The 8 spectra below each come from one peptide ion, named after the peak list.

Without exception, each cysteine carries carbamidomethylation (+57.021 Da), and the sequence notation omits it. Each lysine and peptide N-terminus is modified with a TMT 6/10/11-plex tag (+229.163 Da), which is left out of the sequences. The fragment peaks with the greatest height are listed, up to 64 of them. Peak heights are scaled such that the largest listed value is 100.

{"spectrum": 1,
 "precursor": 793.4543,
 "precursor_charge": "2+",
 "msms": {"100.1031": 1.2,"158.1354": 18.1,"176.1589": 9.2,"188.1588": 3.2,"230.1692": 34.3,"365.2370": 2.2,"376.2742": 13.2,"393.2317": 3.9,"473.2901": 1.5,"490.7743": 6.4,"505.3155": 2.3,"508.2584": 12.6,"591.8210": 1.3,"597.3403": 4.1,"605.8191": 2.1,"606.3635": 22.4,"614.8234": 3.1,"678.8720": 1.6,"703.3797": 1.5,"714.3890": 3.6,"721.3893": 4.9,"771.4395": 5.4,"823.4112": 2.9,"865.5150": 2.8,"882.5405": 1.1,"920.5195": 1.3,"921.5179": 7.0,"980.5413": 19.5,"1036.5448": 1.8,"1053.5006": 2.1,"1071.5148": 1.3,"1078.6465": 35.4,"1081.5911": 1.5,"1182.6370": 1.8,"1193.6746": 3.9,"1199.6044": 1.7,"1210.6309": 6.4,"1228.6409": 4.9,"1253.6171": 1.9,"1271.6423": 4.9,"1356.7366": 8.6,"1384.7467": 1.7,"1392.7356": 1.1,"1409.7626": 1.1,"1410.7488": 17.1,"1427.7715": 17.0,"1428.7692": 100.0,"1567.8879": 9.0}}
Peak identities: y1 376.2742, y2 505.3155, y3 606.3635, y4 721.3893, y5 1078.6465, y6 1193.6746, y6(2+) 597.3403, b1 393.2317, b2 508.2584, b3 865.5150, b4 980.5413, b4(2+) 490.7743, b5 1081.5911, b6 1210.6309, b6(2+) 605.8191, y4-H2O 703.3797, a1 365.2370, a6 1182.6370, whole tag 230.1692
ID: YDKDTEK [0.99]
PTMs: only the fixed ones

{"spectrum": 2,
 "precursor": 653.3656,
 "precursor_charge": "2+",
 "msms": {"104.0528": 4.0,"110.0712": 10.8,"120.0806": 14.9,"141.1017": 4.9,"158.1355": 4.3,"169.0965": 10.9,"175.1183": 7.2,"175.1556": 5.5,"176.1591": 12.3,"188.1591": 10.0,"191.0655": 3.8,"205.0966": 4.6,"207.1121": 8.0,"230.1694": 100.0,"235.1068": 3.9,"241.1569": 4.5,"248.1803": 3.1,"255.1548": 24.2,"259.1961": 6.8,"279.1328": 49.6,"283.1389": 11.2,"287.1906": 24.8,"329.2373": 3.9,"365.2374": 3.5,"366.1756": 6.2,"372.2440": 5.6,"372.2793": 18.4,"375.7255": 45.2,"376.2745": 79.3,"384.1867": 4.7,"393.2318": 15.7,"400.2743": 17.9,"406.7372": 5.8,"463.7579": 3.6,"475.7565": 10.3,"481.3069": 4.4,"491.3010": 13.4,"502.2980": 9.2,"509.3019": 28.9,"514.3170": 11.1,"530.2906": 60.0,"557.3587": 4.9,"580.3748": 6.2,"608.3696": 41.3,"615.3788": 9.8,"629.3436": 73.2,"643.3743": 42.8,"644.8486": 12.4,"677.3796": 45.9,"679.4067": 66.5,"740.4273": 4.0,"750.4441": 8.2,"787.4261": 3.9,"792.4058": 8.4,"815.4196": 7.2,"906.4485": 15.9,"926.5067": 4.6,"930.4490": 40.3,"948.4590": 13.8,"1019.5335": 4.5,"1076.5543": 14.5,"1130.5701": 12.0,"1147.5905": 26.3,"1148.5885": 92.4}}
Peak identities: y1 376.2745, y2 491.3010, y3 677.3796, y4 792.4058, y5 906.4485, y6 1019.5335, b1 287.1906, b2 400.2743, b3 514.3170, b4 629.3436, b5 815.4196, b6 930.4490, a1 259.1961, a2 372.2793, a5 787.4261, p-NH3(2+) 644.8486, whole tag 230.1694
ID: GINDWDK [0.99]
PTMs: only the fixed ones

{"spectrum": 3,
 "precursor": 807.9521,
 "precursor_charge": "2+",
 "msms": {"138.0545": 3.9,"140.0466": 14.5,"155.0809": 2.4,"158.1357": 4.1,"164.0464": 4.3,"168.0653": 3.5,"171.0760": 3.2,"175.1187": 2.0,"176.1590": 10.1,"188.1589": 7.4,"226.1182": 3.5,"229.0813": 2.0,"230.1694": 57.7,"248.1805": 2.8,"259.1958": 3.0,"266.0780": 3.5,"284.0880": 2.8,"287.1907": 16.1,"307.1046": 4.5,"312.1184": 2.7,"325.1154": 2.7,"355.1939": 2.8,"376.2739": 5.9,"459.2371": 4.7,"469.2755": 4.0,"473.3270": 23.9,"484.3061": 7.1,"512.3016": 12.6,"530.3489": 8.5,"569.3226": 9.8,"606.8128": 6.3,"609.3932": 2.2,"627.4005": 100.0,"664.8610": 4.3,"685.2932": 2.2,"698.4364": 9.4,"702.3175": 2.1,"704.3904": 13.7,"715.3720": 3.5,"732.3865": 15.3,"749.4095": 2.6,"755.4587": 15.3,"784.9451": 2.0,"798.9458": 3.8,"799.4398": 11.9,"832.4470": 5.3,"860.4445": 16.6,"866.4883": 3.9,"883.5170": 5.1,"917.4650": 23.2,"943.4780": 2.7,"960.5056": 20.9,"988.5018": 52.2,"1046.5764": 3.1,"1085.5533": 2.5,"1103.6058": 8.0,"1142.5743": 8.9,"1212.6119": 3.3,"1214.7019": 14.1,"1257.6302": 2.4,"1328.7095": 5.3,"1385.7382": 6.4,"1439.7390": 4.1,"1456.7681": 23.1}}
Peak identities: y1 376.2739, y2 473.3270, y3 530.3489, y4 627.4005, y5 698.4364, y6 755.4587, y7 883.5170, y8 1046.5764, y9 1103.6058, y11 1328.7095, y11(2+) 664.8610, b1 287.1907, b3 512.3016, b4 569.3226, b5 732.3865, b6 860.4445, b7 917.4650, b8 988.5018, b9 1085.5533, b10 1142.5743, y4-H2O 609.3932, y7-NH3 866.4883, a1 259.1958, a3 484.3061, a5 704.3904, a6 832.4470, a8 960.5056, p-H2O(2+) 798.9458, p-NH3(2+) 799.4398, int(PG) 155.0809, int(PQ) 226.1182, whole tag 230.1694
ID: GPQGYQGAPGPK [0.99]
PTMs: only the fixed ones

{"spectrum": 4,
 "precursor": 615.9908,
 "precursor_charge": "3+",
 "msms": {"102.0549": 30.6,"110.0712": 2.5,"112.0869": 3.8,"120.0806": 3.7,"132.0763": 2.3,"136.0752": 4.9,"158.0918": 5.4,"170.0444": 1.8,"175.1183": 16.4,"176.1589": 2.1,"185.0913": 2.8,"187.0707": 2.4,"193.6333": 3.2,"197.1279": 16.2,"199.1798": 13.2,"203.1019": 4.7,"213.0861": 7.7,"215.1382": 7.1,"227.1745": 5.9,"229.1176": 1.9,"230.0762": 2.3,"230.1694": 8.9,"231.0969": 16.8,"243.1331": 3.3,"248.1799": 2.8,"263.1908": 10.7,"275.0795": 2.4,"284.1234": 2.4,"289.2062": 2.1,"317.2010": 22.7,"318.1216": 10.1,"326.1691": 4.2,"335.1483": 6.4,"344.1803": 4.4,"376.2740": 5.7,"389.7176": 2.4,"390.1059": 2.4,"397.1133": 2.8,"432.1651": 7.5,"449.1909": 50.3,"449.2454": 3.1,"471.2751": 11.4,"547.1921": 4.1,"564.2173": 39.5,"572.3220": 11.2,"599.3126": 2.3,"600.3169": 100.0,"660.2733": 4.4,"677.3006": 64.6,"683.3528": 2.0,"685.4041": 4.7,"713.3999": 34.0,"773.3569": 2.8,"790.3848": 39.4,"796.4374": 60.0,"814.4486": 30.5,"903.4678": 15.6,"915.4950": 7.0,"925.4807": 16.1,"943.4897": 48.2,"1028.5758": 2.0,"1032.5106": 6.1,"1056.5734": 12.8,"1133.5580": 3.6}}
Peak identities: y1 175.1183, y2 335.1483, y3 449.1909, y4 564.2173, y5 677.3006, y6 790.3848, y7 903.4678, y8 1032.5106, y9 1133.5580, b1 317.2010, b3 471.2751, b4 600.3169, b5 713.3999, b6 814.4486, b7 943.4897, b8 1056.5734, y1-NH3 158.0918, y2-NH3 318.1216, y3-NH3 432.1651, y4-NH3 547.1921, y5-NH3 660.2733, y6-NH3 773.3569, b6-H2O 796.4374, b7-H2O 925.4807, a1 289.2062, a4 572.3220, a5 685.4041, a7 915.4950, a8 1028.5758, int(GE) 187.0707, int(IT-H2O) 197.1279, int(LI-CO) 199.1798, int(TE-CO) 203.1019, int(TE-H2O) 213.0861, int(IT) 215.1382, int(LI) 227.1745, int(LD) 229.1176, int(DN) 230.0762, int(TE) 231.0969, int(EI) 243.1331, int(NC) 275.0795, int(PGE) 284.1234, int(EIT-H2O) 326.1691, int(EIT) 344.1803, int(DNC) 390.1059, E immonium 102.0549, R-NH3 immonium 112.0869, whole tag 230.1694
ID: SPGEITELILDNCR [0.99]
PTMs: only the fixed ones

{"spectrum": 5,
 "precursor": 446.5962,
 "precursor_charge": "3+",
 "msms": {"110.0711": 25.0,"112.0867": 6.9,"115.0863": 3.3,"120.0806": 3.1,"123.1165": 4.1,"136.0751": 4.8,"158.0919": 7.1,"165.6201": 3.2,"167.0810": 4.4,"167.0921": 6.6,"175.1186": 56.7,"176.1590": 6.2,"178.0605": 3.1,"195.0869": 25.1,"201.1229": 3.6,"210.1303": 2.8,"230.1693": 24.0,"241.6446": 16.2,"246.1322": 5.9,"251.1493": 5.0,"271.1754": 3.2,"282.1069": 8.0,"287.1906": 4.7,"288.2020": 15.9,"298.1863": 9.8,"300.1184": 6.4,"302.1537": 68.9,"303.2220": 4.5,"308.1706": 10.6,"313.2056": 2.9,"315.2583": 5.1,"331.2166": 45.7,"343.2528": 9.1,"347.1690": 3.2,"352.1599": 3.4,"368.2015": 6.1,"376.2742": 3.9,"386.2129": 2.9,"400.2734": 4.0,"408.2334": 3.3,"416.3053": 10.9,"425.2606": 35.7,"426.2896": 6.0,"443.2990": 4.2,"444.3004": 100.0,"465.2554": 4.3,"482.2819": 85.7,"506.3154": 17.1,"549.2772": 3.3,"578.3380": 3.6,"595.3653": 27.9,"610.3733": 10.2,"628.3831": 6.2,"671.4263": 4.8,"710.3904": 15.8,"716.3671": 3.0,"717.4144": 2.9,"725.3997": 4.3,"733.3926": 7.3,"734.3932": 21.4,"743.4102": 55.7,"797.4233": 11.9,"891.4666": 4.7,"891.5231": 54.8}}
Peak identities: y1 175.1186, y2 288.2020, y3 425.2606, y4 482.2819, y4(2+) 241.6446, y5 595.3653, y5(2+) 298.1863, y6 710.3904, y7 797.4233, b1 331.2166, b2 444.3004, b4 628.3831, b5 743.4102, y1-NH3 158.0919, y2-NH3 271.1754, y3-NH3 408.2334, y4-NH3 465.2554, y5-NH3 578.3380, b2-H2O 426.2896, b4-H2O 610.3733, b5-H2O 725.3997, a1 303.2220, a2 416.3053, int(GH-CO) 167.0921, int(GH) 195.0869, int(HL) 251.1493, int(PSD-H2O) 282.1069, int(PSD) 300.1184, int(IGH) 308.1706, H immonium 110.0711, R-NH3 immonium 112.0867, whole tag 230.1693
ID: TLPSDIGHLR [0.99]
PTMs: only the fixed ones

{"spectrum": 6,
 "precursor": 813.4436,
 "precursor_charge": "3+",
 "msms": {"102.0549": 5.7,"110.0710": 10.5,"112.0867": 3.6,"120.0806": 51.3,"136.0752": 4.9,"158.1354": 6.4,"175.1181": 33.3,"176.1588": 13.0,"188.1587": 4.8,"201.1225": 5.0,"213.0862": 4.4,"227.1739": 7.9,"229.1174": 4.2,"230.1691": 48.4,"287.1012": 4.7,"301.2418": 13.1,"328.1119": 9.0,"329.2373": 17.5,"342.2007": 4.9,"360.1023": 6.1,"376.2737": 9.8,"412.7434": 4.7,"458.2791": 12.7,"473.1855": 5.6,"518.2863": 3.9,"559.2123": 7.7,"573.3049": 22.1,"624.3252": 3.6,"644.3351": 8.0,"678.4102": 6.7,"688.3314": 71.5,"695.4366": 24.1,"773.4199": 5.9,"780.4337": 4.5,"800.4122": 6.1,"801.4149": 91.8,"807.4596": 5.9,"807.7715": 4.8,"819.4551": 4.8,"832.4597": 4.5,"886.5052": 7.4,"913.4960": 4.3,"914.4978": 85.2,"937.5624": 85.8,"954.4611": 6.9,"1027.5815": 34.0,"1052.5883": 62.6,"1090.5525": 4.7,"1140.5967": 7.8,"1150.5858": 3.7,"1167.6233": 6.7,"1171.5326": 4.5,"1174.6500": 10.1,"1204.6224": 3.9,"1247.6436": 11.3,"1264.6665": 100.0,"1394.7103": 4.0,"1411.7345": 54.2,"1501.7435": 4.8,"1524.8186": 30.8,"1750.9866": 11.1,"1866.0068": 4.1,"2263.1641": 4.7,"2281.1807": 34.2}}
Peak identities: y1 175.1181, y3 695.4366, y4(2+) 412.7434, y5 937.5624, y6 1052.5883, y7 1167.6233, y8 1264.6665, y9 1411.7345, y10 1524.8186, y11(2+) 819.4551, y12 1750.9866, y13 1866.0068, b1 329.2373, b2 458.2791, b3 573.3049, b4 688.3314, b5 801.4149, b6 914.4978, b7 1027.5815, b8 1174.6500, b11 1501.7435, y3-NH3 678.4102, y4-NH3 807.4596, y6-NH3(2+) 518.2863, y7-NH3 1150.5858, y8-NH3 1247.6436, y8-NH3(2+) 624.3252, y9-NH3 1394.7103, a1 301.2418, a5 773.4199, a6 886.5052, p-NH3(3+) 807.7715, int(DL-CO) 201.1225, int(PD) 213.0862, int(LI) 227.1739, int(DL) 229.1174, int(PDD) 328.1119, int(DLI) 342.2007, int(EDD) 360.1023, int(EDDL) 473.1855, E immonium 102.0549, R-NH3 immonium 112.0867, F immonium 120.0806, Y immonium 136.0752, whole tag 230.1691
ID: VEDDLIIFPDDIEYKR [0.99]
PTMs: only the fixed ones

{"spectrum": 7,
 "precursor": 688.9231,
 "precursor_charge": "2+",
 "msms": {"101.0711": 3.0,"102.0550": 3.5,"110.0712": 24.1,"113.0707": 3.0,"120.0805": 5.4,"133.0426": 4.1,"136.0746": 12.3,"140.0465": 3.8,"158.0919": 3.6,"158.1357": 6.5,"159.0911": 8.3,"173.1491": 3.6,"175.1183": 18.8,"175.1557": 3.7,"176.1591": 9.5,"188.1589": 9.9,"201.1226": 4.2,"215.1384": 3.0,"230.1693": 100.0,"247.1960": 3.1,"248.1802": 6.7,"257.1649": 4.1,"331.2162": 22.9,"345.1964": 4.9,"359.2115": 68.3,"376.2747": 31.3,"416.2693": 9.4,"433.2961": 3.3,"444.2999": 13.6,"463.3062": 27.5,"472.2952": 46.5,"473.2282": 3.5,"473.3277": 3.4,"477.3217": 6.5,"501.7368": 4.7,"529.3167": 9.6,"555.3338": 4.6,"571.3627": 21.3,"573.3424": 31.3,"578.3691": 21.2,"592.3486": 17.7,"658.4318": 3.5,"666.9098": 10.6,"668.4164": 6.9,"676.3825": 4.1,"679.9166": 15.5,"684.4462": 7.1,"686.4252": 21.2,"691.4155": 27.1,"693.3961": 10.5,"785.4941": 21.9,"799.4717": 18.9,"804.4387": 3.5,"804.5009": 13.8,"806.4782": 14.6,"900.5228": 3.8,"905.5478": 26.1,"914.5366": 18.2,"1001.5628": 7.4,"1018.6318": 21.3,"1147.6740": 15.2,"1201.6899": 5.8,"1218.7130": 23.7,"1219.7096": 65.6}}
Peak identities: y1 376.2747, y2 477.3217, y3 578.3691, y4 693.3961, y5 806.4782, y6 905.5478, y7 1018.6318, b1 359.2115, b2 472.2952, b3 571.3627, b4 684.4462, b5 799.4717, b6 900.5228, b7 1001.5628, a1 331.2162, a2 444.2999, p-H2O(2+) 679.9166, E immonium 102.0550, whole tag 230.1693
ID: ELVLDTTK [0.99]
PTMs: only the fixed ones

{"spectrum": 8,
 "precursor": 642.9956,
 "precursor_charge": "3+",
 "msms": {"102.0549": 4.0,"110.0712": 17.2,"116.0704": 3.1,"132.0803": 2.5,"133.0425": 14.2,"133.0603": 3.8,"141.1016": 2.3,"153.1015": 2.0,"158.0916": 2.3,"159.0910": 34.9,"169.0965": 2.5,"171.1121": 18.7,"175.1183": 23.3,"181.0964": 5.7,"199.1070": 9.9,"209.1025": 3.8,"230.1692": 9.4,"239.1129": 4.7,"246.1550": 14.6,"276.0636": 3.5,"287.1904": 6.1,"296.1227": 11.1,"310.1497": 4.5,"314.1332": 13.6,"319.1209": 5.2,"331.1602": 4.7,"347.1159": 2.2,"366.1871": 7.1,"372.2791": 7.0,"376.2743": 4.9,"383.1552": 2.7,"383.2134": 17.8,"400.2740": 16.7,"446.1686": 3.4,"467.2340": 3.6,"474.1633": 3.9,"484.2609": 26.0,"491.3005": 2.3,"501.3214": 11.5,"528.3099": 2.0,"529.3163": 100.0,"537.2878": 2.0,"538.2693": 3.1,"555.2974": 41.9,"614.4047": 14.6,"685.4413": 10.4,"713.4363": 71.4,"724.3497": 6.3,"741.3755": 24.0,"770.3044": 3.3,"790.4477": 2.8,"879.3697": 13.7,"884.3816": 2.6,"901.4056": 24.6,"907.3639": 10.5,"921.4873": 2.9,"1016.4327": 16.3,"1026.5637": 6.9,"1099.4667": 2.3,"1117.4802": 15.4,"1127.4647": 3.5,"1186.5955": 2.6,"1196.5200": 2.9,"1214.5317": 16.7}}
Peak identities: y1 175.1183, y2 246.1550, y3 383.2134, y4 484.2609, y5 555.2974, y6 741.3755, y7 901.4056, y8 1016.4327, y9 1117.4802, y10 1214.5317, b1 287.1904, b2 400.2740, b3 529.3163, b5 713.4363, b8 1026.5637, b9 1186.5955, y1-NH3 158.0916, y3-NH3 366.1871, y4-NH3 467.2340, y5-H2O 537.2878, y5-NH3 538.2693, y6-NH3 724.3497, y7-NH3 884.3816, y9-H2O 1099.4667, y10-H2O 1196.5200, a2 372.2791, a3 501.3214, a5 685.4413, int(AP-CO) 141.1016, int(AP) 169.0965, int(PT-CO) 171.1121, int(PT-H2O) 181.0964, int(PT) 199.1070, int(HA) 209.1025, int(TH) 239.1129, int(DC) 276.0636, int(PTD-H2O) 296.1227, int(ATH) 310.1497, int(PTD) 314.1332, int(CW-CO) 319.1209, int(CW) 347.1159, int(PTDC) 474.1633, E immonium 102.0549, H immonium 110.0712, C(cam) immonium 133.0425, W immonium 159.0910, whole tag 230.1692
ID: GLELAPTDCWATHAR [0.99]
PTMs: only the fixed ones

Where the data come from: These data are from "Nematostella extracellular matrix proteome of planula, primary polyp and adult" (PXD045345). The sample originates from Nematostella vectensis. Digestion enzyme: trypsin. MS used: Q Exactive.